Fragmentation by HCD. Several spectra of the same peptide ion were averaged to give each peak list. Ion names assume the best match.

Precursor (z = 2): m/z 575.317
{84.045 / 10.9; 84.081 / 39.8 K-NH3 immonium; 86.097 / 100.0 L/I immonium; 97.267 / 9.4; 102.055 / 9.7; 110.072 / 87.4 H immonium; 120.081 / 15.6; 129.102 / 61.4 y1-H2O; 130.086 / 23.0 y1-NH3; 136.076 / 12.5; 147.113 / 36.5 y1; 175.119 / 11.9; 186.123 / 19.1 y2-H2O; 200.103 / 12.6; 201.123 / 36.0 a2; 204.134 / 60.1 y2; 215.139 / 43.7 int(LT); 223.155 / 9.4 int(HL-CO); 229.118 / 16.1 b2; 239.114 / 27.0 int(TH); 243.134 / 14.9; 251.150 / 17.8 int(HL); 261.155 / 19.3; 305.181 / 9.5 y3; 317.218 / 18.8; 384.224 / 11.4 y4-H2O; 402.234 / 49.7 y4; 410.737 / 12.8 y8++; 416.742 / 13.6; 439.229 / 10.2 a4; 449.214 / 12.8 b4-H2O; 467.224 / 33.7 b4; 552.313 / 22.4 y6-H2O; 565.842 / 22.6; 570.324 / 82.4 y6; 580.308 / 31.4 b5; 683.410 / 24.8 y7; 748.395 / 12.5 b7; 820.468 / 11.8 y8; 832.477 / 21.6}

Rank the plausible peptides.
DLTHLPAPTGK (high)

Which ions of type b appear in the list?
b2, b4, b5 and b7.

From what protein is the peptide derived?
Curli production assembly/transport component CsgG (csgG, P0AEA2), residues 38 to 48.